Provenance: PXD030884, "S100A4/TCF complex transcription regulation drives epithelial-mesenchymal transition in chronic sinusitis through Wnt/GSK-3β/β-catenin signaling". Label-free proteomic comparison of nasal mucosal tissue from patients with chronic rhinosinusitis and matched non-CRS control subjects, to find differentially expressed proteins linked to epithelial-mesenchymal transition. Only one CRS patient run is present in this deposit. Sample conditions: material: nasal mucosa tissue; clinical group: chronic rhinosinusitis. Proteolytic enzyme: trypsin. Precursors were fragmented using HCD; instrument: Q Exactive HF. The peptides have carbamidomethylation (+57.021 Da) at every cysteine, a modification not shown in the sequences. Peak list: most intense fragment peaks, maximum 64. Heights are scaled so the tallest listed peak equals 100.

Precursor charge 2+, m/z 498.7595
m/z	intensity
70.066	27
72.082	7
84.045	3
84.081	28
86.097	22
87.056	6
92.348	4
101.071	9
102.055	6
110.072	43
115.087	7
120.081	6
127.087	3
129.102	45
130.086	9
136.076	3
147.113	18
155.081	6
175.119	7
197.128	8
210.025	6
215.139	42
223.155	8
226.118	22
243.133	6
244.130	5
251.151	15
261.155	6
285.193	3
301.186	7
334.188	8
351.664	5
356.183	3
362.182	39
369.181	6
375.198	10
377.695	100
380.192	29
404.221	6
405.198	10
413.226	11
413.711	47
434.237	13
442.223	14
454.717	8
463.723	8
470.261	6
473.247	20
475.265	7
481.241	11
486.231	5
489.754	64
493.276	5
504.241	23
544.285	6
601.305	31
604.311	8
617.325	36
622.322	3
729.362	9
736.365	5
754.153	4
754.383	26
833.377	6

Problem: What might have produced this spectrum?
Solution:
  EIHLENNK [99%]

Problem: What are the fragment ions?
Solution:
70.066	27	none
72.082	7	none
84.045	3	imm. E-H2O
84.081	28	imm. K-NH3
86.097	22	imm. L/I
87.056	6	imm. N
92.348	4	none
101.071	9	none
102.055	6	a1
110.072	43	imm. H
115.087	7	none
120.081	6	none
127.087	3	none
129.102	45	y1-H2O
130.086	9	y1-NH3
136.076	3	none
147.113	18	y1
155.081	6	none
175.119	7	none
197.128	8	none
210.025	6	none
215.139	42	a2
223.155	8	internal-IH-CO
226.118	22	none
243.133	6	b2
244.130	5	y2-NH3
251.151	15	internal-IH
261.155	6	y2
285.193	3	none
301.186	7	none
334.188	8	none
351.664	5	none
356.183	3	none
362.182	39	b3-H2O
369.181	6	y6-NH3 2+
375.198	10	y3
377.695	100	y6 2+
380.192	29	b3
404.221	6	none
405.198	10	none
413.226	11	none
413.711	47	none
434.237	13	y7 2+
442.223	14	none
454.717	8	none
463.723	8	none
470.261	6	none
473.247	20	none
475.265	7	b4-H2O
481.241	11	none
486.231	5	y4-H2O
489.754	64	parent-H2O 2+
493.276	5	b4
504.241	23	y4
544.285	6	none
601.305	31	none
604.311	8	b5-H2O
617.325	36	y5
622.322	3	b5
729.362	9	none
736.365	5	b6
754.153	4	none
754.383	26	y6
833.377	6	b7-NH3

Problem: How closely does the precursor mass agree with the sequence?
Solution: The calculated m/z comes out at 498.7591, for an error of +0.8 ppm.

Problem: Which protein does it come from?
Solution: Asporin (ASPN, Q9BXN1), residues 293 to 300.

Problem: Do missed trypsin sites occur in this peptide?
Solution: No missed cleavages.